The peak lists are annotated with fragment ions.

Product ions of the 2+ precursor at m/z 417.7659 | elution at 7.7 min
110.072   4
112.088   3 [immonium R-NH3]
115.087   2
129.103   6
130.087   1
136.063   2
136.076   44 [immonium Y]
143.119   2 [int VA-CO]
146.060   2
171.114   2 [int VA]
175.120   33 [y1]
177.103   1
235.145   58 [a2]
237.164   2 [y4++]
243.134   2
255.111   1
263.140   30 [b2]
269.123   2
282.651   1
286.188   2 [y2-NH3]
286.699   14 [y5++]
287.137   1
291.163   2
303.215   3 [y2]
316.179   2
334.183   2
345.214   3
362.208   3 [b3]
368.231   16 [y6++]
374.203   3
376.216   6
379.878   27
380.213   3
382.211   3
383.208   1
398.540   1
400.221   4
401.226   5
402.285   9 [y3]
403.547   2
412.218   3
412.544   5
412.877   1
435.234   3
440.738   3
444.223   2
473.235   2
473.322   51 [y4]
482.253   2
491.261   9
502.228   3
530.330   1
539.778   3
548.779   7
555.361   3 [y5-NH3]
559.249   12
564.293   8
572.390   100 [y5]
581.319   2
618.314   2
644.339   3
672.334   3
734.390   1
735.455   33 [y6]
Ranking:
1) VYVAVKR: very strong
Molecular formula: C39H67N11O9 | Theoretical neutral mass: 833.5123 Da | Explained intensity: 71% | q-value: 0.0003 | From protein: DNA-directed RNA polymerase subunit beta (rpoB, A0A4P6HLU9) | Protein positions: 1071-1077
Another precursor seems to contribute: DRTEGIYSRR [z=3] - b4 502.228, b5 559.249, y4 581.319, b6 672.334

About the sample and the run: Sample details: material: cells; genotype: wild type; treatment: electron donor: ethanol; dose: 20 mM; medium: sulfate basal medium with cobalt and vitamin B12; time: mid-exponential phase. Cleaved with trypsin. Acquisition: HCD on Orbitrap Exploris 480.